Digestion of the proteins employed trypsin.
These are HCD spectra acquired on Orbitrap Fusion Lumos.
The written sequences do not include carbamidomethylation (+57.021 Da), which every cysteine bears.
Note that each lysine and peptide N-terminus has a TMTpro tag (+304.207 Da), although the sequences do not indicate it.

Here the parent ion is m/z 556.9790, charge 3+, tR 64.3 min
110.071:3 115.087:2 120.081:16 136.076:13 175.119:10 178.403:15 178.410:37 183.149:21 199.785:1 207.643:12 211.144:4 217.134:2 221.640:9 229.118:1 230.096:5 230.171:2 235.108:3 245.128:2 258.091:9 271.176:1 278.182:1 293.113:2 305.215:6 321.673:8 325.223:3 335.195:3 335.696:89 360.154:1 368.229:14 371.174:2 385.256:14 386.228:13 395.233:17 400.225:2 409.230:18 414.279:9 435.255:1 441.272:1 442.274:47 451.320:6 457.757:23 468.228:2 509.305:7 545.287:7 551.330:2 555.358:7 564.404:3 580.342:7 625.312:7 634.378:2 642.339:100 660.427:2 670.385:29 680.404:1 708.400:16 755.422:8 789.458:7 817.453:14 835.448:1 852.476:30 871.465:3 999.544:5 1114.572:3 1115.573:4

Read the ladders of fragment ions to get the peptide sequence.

The 3+ precursor ion, m/z 556.9790, has neutral mass 1667.915 Da.

y ions read from the C-terminal end; the starting point is water plus a proton (19.018):
y1 175.119: +156.101 = R
y3 385.256: +210.137 = a gap that may be L/I + P (this step gives no order)
y4 545.287: +160.031 = C(+57.02)
y5 642.339: +97.052 = P
y6 755.422: +113.083 = L/I
y7 852.476: +97.054 = P
y8 999.544: +147.068 = F
y9 1114.572: +115.028 = D
What is left from the last y ion to MH+: 554.35 = a gap that may be H + L/I, after taking off the terminal +304.21 (this step gives no order)

b series read N-terminus first; origin at a proton (1.007):
b1 442.274: +441.267 = H with the terminal +304.21
b2 555.358: +113.084 = L/I
b3 670.385: +115.027 = D
b4 817.453: +147.068 = F

Partial sequence: HLDFPLPC<gap 210.137>R. I and L are not distinguished.

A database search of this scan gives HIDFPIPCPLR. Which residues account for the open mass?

Gap 210.137 -> PL (210.137)
Its calculated mass is 1667.914 Da, and the precursor gives 1667.915.

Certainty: secure
Marked peaks:
110.07	immonium H
120.08	immonium F
175.12	y1
183.15	internal PI-CO
211.14	internal PI
217.13	internal FP-CO
221.64	b1^2
229.12	internal ID
230.10	internal PC-CO
245.13	internal FP
258.09	internal PC
271.18	y2-NH3
278.18	b2^2
305.22	cleaved tag
321.67	y5^2
335.70	b3^2
360.15	internal DFP
368.23	y3-NH3
371.17	internal IPC
385.26	y3
400.23	b4-H2O^2
409.23	b4^2
414.28	a1
442.27	b1
457.76	b5^2
468.23	internal PIPC
545.29	y4
555.36	b2
625.31	y5-NH3
642.34	y5
670.39	b3
755.42	y6
789.46	a4
817.45	b4
835.45	y7-NH3
852.48	y7
999.54	y8
1114.57	y9
1115.57	y9 isotope